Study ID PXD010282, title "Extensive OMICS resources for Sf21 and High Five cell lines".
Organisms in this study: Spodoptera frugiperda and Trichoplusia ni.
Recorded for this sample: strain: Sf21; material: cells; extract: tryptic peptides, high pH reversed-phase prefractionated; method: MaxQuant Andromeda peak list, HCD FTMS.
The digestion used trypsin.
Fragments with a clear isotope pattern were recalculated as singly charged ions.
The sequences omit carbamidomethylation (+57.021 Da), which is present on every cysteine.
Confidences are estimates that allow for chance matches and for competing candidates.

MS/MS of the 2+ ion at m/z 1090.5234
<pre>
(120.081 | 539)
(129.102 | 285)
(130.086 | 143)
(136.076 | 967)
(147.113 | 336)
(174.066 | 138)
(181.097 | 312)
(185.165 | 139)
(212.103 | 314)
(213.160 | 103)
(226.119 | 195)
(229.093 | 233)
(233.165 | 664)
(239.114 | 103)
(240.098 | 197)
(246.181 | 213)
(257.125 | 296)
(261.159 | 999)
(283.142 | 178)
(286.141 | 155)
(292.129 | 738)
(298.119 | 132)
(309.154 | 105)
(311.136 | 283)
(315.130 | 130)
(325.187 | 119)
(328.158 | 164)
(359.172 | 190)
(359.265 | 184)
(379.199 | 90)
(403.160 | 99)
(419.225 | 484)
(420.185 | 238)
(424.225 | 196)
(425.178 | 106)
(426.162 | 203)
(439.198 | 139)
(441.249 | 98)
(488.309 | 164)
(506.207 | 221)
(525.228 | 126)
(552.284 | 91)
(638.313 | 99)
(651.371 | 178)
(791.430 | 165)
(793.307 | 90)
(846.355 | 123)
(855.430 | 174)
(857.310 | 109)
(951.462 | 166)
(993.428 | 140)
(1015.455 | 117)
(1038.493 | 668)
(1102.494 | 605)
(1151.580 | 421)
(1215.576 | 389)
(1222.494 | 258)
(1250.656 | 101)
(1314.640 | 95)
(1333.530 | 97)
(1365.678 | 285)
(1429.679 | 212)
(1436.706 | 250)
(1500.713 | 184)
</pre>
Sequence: LFYQQADVISCGM(ox)YEIVK
Confidence in the match: very high, 99%
Modified residues: oxidation on M13
Molecular formula: C98H150N22O30S2
Calculated mass: 2179.0330 Da
Precursor mass error: -0.3 ppm
Intensity explained: 68%
Bond coverage: 15 of 17
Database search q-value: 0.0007
Observed mass: 2179.032 Da
Order taken from the database: L1-F2, G12-M13
What each peak is: 147.113 (y(1)); 246.181 (y(2)); 359.265 (y(3)); 488.309 (y(4)); 651.371 (y(5)); 855.430 (y(7)); 1015.455 (y(8)); 1102.494 (y(9)); 1215.576 (y(10)); 1314.640 (y(11)); 1429.679 (y(12)); 1500.713 (y(13)); 261.159 (b(2)); 424.225 (b(3)); 552.284 (b(4)); 129.102 (y(1)-H2O); 130.086 (y(1)-NH3); 791.430 (y(7)-CH4SO); 951.462 (y(8)-CH4SO); 1038.493 (y(9)-CH4SO); 1151.580 (y(10)-CH4SO); 1365.678 (y(12)-CH4SO); 1436.706 (y(13)-CH4SO); 233.165 (a(2)); 185.165 (int VI-CO); 213.160 (int VI); 257.125 (int QQ); 286.141 (int ADV); 292.129 (int YQ); 315.130 (int QAD); 420.185 (int YQQ); 439.198 (int FYQ); 120.081 (imm(F)); 136.076 (imm(Y))